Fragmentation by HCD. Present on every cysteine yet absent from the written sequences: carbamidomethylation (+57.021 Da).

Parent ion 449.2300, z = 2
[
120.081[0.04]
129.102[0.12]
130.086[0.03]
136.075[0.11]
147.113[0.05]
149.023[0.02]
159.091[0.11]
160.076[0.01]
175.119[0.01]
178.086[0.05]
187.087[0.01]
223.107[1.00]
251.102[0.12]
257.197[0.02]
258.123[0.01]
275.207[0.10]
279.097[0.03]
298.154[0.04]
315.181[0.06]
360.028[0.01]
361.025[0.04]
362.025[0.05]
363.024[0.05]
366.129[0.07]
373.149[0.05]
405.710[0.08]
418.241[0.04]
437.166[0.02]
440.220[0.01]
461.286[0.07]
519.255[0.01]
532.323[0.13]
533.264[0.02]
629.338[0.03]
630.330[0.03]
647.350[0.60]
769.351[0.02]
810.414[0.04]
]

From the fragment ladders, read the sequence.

The precursor sits at m/z 449.2300 with charge 2+, so the neutral mass is 896.445 Da.

y ladder (C-terminus first), start = water + proton (19.018):
y1 147.113: +128.095 = K
y2 275.207: +128.094 = K
y3 461.286: +186.079 = W
y4 532.323: +71.037 = A
y5 647.350: +115.027 = D
y6 810.414: +163.064 = Y
From the final y ion to the full peptide (MH+): 87.04 = S

b series, read from the N-terminus, beginning at a proton (1.007):
b2 251.102: +250.095 = a gap, perhaps S + Y
b3 366.129: +115.027 = D
b4 437.166: +71.037 = A
MH+ minus water minus the last b ion: 442.28 = a gap of unknown composition

The matching sequence is SYDAWKK, which has a calculated mass of 896.439 Da.

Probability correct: 90%
Explained peaks: y1-18 at 129.102; y1-17 at 130.086; immonium Y at 136.075; y1 at 147.113; immonium W at 159.091; a2 at 223.107; b2 at 251.102; y2-18 at 257.197; internal AW at 258.123; y2 at 275.207; internal YD at 279.097; internal WK at 315.181; b3 at 366.129; internal DAW at 373.149; y6^2 at 405.710; b4 at 437.166; prec-18^2 at 440.220; y3 at 461.286; y4 at 532.323; y5-18 at 629.338; y5-17 at 630.330; y5 at 647.350; y6 at 810.414